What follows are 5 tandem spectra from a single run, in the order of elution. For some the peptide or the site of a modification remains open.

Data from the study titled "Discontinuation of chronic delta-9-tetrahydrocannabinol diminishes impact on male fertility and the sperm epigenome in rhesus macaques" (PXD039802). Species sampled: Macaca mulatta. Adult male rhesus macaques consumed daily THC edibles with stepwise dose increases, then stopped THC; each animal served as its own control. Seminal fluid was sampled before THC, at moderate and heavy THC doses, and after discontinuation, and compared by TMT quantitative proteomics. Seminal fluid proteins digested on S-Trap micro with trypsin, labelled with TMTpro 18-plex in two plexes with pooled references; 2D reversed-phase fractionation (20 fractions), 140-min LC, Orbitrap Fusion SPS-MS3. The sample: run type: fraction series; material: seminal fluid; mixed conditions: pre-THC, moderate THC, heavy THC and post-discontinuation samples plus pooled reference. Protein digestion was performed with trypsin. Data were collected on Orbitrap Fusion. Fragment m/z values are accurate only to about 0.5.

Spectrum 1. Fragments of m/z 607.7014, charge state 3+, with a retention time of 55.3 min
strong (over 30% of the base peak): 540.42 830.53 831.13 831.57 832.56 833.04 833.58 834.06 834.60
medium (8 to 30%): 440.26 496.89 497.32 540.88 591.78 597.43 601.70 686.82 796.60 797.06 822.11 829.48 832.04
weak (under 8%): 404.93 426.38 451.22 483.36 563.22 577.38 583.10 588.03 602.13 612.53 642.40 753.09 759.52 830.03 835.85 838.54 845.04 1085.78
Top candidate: [TMTpro]-K[TMTpro]AALSMC[Carbamidomethyl]K[TMTpro] [90%]
PTMs: a TMTpro tag on the N-terminus, a TMTpro tag on K1, carbamidomethylation on C7 and a TMTpro tag on K8
Error: -0.6 ppm
Explained intensity: 15%
Matched peaks: 451.22 is y1, 829.48 is y4, 404.93 is b2^2, 440.26 is b3^2, 496.89 is b4^2, 540.42 is b5^2, 601.70 is p-18^3

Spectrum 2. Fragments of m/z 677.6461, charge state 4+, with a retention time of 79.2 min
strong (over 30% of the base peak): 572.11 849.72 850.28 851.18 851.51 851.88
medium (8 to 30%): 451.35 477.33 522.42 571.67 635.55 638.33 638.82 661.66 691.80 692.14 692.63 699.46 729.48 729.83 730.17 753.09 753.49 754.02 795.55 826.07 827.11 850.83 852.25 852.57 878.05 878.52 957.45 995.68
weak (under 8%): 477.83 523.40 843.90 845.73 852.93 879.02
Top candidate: [TMTpro]-TK[TMTpro]DLLFRDDTVC[Carbamidomethyl]LAK[TMTpro] [99%]
PTMs: a TMTpro tag on the N-terminus, a TMTpro tag on K2, carbamidomethylation on C12 and a TMTpro tag on K15
Error: -0.3 ppm
Explained intensity: 21%
Matched peaks: 451.35 is y1, 522.42 is y2, 635.55 is y3, 795.55 is y4, 995.68 is y6, 878.05 is y12^2, 477.33 is b3^2, 572.11 is b9^3, 957.45 is b11^2, 691.80 is y9^2 or b12^3, 523.40 is y2 iso1

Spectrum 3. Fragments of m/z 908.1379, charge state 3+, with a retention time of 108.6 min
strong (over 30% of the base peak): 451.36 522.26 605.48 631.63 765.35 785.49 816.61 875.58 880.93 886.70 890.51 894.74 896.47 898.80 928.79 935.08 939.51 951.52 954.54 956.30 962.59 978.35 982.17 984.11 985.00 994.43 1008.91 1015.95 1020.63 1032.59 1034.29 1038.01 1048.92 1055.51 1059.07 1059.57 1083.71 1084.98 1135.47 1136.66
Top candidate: [TMTpro]-HLMTLVM[Oxidation]DPLQTASVQWFER [55%]; [TMTpro]-HLM[Oxidation]TLVMDPLQTASVQWFER [35%]
Matched peaks under the best match: 451.36 is y3, 765.35 is y5, 951.52 is y7, 1084.98 is y18^2, 631.63 is b8^2, 886.70 is b13^2, 1136.66 is b17^2

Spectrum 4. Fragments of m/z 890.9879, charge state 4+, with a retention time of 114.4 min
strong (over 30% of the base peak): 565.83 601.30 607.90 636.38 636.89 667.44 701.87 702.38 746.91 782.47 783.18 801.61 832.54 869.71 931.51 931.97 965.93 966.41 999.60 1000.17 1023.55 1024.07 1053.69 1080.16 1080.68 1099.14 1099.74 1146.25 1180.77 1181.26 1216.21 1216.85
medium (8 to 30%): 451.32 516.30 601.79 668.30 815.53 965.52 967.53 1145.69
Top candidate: [TMTpro]-SINPDEAVAYGAAVQAAILMGDK[TMTpro]SEK[TMTpro] [90%]
PTMs: a TMTpro tag on the N-terminus, a TMTpro tag on K23 and a TMTpro tag on K26
Error: -4.3 ppm
Explained intensity: 29%
Matched peaks: 451.32 is y1, 667.44 is y3, 1099.74 is y4, 999.60 is y13^2, 1099.14 is y16^2, 1180.77 is y17^2, 1216.21 is y18^2, 516.30 is b7^2, 782.47 is b13^2, 931.51 is b16^2, 1023.55 is b18^2, 1080.16 is b19^2, 1145.69 is b20^2

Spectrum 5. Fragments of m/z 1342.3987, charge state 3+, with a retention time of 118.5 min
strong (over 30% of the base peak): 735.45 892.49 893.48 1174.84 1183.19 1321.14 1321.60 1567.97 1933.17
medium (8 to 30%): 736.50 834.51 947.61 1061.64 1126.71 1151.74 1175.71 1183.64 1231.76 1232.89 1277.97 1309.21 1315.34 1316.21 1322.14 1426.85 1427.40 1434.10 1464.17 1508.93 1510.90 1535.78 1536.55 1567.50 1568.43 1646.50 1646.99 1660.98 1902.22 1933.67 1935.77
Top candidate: [TMTpro]-TITDVINIGIGGSDLGPLM[Oxidation]VTEALK[TMTpro]PYSSEGPR [90%]
PTMs: a TMTpro tag on the N-terminus, oxidation on M19 and a TMTpro tag on K25
Error: +1.4 ppm
Explained intensity: 46%
Matched peaks: 892.49 is y8, 1508.93 is y11, 1126.71 is y18^2, 1183.19 is y19^2, 735.45 is b4, 834.51 is b5, 947.61 is b6, 1061.64 is b7, 1174.84 is b8, 1231.76 is b9, 1660.98 is b14, 1567.50 is b25^2, 736.50 is b4 iso1, 893.48 is y8 iso1, 1175.71 is b8 iso1, 1232.89 is b9 iso1